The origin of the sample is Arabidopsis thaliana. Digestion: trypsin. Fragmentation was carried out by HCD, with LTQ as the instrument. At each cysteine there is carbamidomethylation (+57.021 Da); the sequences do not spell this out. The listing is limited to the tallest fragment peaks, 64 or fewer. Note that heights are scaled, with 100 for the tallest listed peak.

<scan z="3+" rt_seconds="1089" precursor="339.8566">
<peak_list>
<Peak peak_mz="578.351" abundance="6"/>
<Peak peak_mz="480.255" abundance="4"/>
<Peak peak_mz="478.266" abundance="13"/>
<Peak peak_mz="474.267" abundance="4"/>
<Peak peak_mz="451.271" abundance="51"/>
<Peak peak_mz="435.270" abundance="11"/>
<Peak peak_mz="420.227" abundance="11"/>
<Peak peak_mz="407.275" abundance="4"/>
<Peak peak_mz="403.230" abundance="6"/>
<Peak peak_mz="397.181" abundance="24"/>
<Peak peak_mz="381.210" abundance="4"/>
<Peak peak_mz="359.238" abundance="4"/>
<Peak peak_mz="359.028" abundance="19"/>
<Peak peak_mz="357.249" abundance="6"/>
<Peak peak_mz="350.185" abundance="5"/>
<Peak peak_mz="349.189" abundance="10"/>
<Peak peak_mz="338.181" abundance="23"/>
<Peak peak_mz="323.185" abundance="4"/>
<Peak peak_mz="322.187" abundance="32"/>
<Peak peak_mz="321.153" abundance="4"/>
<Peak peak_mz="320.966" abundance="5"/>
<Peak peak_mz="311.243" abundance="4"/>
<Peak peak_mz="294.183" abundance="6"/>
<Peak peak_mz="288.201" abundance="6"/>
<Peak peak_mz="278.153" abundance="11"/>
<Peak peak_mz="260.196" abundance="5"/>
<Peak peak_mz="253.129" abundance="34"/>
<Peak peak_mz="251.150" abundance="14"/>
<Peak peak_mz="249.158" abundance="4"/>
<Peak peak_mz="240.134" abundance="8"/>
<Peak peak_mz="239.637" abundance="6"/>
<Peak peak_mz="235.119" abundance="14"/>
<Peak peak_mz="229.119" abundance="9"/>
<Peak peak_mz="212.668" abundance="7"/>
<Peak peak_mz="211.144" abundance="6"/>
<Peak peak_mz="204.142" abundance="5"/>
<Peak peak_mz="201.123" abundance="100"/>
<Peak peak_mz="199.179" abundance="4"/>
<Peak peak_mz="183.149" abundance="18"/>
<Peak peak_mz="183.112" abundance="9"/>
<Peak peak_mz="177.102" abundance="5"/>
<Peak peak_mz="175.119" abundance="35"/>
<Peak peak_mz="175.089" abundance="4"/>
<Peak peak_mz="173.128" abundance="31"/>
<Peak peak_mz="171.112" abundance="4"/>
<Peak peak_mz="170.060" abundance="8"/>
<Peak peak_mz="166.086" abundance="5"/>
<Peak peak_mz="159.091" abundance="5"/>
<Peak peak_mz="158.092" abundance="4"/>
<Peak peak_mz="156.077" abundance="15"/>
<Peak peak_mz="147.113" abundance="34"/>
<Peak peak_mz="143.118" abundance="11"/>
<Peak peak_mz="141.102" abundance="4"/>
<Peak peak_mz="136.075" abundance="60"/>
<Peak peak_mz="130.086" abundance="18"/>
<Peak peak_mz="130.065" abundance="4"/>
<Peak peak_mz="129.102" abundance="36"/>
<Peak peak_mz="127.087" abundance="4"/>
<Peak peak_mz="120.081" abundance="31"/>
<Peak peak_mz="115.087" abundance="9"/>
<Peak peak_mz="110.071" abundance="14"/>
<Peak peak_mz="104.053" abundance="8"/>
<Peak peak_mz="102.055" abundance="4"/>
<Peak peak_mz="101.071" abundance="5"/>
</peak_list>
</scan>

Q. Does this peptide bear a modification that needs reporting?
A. No, none.

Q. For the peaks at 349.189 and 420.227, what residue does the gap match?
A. Taking the difference yields 71.038, in agreement with alanine (A), residue mass 71.037.

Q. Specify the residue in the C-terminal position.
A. That is lysine (K).

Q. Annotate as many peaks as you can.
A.
y1+ 147.113
y2+ 278.153
y3+ 349.189
y4+ 420.227
b2+ 251.150
b3+ 322.187
b4+ 435.270
y1-H2O+ 129.102
y1-NH3+ 130.086
a4+ 407.275
imm(M) 104.053
imm(H) 110.071
imm(Y) 136.075

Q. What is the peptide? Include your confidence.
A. IHAIYAAMK
ID confidence: 0.99

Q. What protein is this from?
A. Carbamoyl phosphate synthase arginine-specific large chain, chloroplastic (CARB, Q42601), residues 527 to 535 (shared; other genes: 3).

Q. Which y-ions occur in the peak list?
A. y1, y2, y3 and y4.